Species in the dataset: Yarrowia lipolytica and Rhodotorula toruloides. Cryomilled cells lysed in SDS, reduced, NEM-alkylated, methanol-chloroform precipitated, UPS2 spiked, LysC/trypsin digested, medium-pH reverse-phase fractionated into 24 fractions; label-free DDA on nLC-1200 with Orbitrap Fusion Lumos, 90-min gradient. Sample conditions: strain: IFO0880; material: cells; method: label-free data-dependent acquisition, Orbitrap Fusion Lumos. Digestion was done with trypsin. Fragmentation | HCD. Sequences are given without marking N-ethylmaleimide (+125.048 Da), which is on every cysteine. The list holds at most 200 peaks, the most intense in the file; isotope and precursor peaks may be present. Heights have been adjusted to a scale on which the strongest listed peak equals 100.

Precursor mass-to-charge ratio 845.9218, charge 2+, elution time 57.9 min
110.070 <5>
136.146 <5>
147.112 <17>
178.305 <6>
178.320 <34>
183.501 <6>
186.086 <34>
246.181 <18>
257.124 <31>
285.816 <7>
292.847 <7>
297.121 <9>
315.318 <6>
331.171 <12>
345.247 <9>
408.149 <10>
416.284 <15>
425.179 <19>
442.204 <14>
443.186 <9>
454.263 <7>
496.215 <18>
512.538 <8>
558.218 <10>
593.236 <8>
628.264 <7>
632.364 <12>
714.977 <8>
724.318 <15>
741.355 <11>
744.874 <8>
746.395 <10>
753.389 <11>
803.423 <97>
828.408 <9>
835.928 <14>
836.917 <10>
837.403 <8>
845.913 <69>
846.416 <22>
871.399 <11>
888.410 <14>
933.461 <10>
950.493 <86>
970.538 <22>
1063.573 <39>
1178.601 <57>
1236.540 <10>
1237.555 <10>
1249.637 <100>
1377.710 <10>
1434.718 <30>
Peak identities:
147.112: y1 +K
246.181: y2 +V
345.247: y3 +V
416.284: y4 +A
632.364: y6 +TD
746.395: y7 +N
803.423: y8 +G
950.493: y9 +F
1063.573: y10 +L
1178.601: y11 +D
1249.637: y12 +A
1377.710: y13 +Q
1434.718: y14 +G
753.389: y15^2+ +A
186.086: b2 +AN
257.124: b3 +A
442.204: b5 +GQ
628.264: b7 +AD
741.355: b8 +L
888.410: b9 +F
933.461: y9-NH3
744.874: y15-NH3^2+
297.121: b4-NH3
425.179: b5-NH3
496.215: b6-NH3
724.318: b8-NH3
871.399: b9-NH3
836.917: p-H2O^2+
837.403: p-NH3^2+
Possible identities:
1. ANAGQADLFGNTDAVVK	99%
PTMs: none
Precursor error: -1.9 ppm
Intensity explained: 70%
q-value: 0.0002
Order taken from the database: A1-N2, T12-D13